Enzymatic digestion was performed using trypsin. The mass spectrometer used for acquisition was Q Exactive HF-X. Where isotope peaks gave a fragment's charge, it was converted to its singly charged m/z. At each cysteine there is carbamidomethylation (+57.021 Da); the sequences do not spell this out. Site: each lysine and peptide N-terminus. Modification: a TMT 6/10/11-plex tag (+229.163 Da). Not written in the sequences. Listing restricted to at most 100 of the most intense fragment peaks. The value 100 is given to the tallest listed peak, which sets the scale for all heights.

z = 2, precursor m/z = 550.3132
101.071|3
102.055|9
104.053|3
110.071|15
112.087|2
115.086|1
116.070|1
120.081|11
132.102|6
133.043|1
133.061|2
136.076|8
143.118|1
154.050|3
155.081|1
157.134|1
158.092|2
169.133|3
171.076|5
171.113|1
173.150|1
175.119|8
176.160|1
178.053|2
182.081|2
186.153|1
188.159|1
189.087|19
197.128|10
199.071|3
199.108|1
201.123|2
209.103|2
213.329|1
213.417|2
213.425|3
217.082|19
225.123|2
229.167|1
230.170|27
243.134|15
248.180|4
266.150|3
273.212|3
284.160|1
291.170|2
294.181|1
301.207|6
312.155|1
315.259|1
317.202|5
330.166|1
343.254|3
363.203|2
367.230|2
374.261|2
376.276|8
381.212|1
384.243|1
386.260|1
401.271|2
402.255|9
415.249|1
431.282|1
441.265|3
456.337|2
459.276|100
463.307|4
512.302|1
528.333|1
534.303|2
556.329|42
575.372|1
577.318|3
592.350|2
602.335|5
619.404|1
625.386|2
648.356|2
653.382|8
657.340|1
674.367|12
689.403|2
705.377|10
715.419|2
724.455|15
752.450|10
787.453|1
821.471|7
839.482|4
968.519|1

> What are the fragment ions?
102.055 (E immonium) | 132.102 (y_1) | 155.081 (internal GP) | 169.133 (internal PV-CO) | 189.087 (internal SE-CO) | 197.128 (internal PV) | 199.071 (internal SE-H2O) | 217.082 (internal SE) | 230.170 (tag ion) | 243.134 (y_2-H2O) | 266.150 (internal PVS-H2O) | 273.212 (a_1) | 284.160 (internal PVS) | 294.181 (internal PPV) | 301.207 (b_1) | 330.166 (y_3-H2O) | 374.261 (a_2) | 381.212 (internal PPVS) | 384.243 (b_2-H2O) | 402.255 (b_2) | 431.282 (a_3) | 441.265 (b_3-H2O) | 459.276 (b_3) | 528.333 (a_4) | 556.329 (b_4) | 625.386 (a_5) | 653.382 (b_5) | 724.455 (a_6) | 752.450 (b_6) | 821.471 (b_7-H2O) | 839.482 (b_7) | 968.519 (b_8)

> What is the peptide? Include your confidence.
ATGPPVSEL
Est. probability: 99%

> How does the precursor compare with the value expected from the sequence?
The deviation from the calculated m/z of 550.3135 is -0.5 ppm.

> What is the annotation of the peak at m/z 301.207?
Identity of m/z 301.207: b_1 - the first residue (A), charge 1+.